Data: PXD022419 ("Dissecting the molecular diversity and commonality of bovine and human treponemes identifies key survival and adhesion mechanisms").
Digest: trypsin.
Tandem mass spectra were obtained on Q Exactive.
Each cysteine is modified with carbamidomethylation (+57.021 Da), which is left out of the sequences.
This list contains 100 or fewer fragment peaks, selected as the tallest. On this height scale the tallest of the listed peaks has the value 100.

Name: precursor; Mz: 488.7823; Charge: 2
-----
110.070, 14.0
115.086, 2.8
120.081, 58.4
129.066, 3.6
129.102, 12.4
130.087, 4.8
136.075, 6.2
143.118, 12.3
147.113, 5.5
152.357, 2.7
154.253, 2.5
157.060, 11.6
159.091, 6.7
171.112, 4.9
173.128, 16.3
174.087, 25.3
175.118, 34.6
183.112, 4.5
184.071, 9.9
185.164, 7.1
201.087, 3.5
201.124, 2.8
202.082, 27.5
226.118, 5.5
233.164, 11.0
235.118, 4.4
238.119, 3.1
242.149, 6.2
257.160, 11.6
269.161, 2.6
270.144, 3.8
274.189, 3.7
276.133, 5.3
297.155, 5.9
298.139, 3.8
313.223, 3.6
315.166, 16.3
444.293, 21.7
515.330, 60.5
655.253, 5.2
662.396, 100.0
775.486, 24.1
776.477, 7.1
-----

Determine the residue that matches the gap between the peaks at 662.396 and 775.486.
Here the gap is 113.090, a match for leucine or isoleucine (L/I) with its residue mass of 113.084.

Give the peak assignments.
F immonium	120.08
int. AG	129.07
int. GL-CO	143.12
int. GL	171.11
int. SL-CO	173.13
a2	174.09
y1	175.12
int. SL-H2O	183.11
b2-H2O	184.07
int. SL	201.12
b2	202.08
int. AGL	242.15
y2-NH3	257.16
y2	274.19
int. FAG	276.13
b3-H2O	297.16
b3-NH3	298.14
b3	315.17
y4	444.29
y5	515.33
y6	662.40
y7	775.49

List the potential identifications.
NSLFAGLVR (very high, 99%)

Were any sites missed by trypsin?
The peptide contains none.

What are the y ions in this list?
y1, y2, y4, y5, y6 and y7.